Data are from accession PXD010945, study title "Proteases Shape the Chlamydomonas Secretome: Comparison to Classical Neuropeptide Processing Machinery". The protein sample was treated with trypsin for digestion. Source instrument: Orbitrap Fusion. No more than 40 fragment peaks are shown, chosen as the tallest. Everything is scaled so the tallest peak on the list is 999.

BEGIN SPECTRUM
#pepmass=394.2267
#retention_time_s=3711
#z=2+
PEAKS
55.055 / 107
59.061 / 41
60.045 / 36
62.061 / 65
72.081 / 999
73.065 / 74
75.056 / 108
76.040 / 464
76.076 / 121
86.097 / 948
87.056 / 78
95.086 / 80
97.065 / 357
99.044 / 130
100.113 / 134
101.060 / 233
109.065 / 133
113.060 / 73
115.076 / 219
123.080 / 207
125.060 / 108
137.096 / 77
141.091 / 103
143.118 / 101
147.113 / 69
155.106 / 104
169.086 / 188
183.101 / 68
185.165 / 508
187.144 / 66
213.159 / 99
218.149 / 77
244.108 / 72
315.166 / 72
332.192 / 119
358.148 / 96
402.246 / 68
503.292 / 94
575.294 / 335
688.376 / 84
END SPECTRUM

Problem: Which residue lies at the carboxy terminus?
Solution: The residue is lysine (K).

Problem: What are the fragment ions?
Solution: {"y1 +K": 147.113, "y2 +A": 218.149, "y3 +N": 332.192, "y5 +GW": 575.294, "y6 +L": 688.376, "b2 +VL": 213.159, "y3-NH3": 315.166, "a2": 185.165, "int GW": 244.108, "int GWN": 358.148, "V immonium": 72.081, "L/I immonium": 86.097, "N immonium": 87.056}

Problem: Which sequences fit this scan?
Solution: VLGWNAK (0.95)

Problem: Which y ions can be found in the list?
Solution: y1, y2, y3, y5 and y6.

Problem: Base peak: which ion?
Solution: Peak at m/z 72.081, assigned V immonium: the immonium ion of valine.

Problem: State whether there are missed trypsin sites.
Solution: No site was missed.